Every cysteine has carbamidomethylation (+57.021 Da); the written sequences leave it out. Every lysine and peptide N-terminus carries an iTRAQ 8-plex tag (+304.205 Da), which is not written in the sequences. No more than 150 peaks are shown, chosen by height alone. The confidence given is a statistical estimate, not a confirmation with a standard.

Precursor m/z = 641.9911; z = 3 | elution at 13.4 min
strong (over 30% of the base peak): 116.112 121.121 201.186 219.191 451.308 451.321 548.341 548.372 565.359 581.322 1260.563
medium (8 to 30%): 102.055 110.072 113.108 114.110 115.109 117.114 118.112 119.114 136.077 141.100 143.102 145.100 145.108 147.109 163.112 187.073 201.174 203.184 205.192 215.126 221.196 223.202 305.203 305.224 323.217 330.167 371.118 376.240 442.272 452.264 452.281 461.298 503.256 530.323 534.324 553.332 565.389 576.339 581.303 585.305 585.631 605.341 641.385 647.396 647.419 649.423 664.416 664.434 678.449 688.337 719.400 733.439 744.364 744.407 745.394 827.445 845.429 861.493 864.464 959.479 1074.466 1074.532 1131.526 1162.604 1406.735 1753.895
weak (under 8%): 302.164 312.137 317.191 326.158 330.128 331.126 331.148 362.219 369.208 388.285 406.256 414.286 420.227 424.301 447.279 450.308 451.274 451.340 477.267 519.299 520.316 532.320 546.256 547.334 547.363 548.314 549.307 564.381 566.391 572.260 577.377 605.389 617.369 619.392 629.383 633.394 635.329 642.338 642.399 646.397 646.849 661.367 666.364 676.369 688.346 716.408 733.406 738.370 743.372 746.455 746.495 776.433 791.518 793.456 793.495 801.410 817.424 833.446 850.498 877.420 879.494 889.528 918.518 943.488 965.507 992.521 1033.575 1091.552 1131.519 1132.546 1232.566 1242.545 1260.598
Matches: {"FEYTNDGEVNK": "99%"}
Modified residues: only the fixed ones
Elemental formula: C71[13C]14H130N20[15N]2O28
Calculated mass: 1922.9835 Da
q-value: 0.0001
Neutral mass: 1922.951 Da
Fragment ions: 102.055 Imm-E, 113.108 tag reporter, 114.110 tag reporter, 115.109 tag reporter, 116.112 tag reporter, 117.114 tag reporter, 118.112 tag reporter, 119.114 tag reporter, 121.121 tag reporter, 136.077 Imm-Y, 331.126 internal TND, 451.321 y1, 452.281 b1, 548.341 y2-NH3, 553.332 a2, 565.359 y2, 581.322 b2, 647.396 y3-NH3, 664.434 y3, 776.433 y4-NH3, 793.456 y4, 845.429 b4, 850.498 y5, 959.479 b5, 965.507 y6, 1131.526 b7, 1162.604 y8-H2O, 1232.566 a8, 1242.545 b8-H2O, 1260.563 b8

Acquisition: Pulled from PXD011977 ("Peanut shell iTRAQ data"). organism=Arachis hypogaea. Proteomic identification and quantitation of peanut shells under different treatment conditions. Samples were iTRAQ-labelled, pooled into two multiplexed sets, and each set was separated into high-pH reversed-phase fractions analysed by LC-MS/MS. The protease here was trypsin. Acquisition instrument: TripleTOF 5600.